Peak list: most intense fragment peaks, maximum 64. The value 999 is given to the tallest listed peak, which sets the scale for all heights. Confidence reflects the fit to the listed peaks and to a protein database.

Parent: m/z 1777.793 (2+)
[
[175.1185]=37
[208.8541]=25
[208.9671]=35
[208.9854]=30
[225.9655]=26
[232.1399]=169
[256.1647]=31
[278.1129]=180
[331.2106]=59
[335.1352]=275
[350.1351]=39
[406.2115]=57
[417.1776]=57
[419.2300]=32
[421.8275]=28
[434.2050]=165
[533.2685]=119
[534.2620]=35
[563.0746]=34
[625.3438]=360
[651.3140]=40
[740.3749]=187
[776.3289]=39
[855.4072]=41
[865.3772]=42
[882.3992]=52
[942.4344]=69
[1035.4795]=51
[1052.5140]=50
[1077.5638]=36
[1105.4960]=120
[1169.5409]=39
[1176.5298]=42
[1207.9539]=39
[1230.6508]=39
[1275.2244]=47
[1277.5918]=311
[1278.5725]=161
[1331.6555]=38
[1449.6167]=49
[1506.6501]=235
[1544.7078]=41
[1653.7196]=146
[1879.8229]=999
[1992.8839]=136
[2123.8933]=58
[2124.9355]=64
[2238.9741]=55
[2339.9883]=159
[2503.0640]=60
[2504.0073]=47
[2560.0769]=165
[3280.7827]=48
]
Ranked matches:
1. NYGVVYDALGYTDMLPEFGGDTAYSDDFFVGR	very high, 99%
Chemical formula: C162H224N36O53S | Share of listed intensity explained: 83% | Backbone bonds with an ion: 24 of 31 | Protein: Outer membrane porin F (ompF, P02931) | Position in protein: 123-154 | Species: Escherichia coli
Identified fragments:
y1 175.1185
y2 232.1399
GVV internal 256.1647
b2 278.1129
y3 331.2106
b3 335.1352
YDA internal 350.1351
a4 406.2115
b4-NH3 417.1776
YGVV internal 419.2300
b4 434.2050
b5 533.2685
y5 625.3438
y6 740.3749
y7 855.4072
b8-NH3 865.3772
b8 882.3992
y8 942.4344
b10-NH3 1035.4795
b10 1052.5140
y9 1105.4960
y10 1176.5298
y11 1277.5918
y13 1449.6167
y14 1506.6501
y15 1653.7196
y17 1879.8229
y18 1992.8839
y20 2238.9741
y21 2339.9883
y22 2503.0640
y23 2560.0769

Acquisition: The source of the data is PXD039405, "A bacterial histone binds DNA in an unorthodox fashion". Cleaved with trypsin. Fragmentation mode: HCD.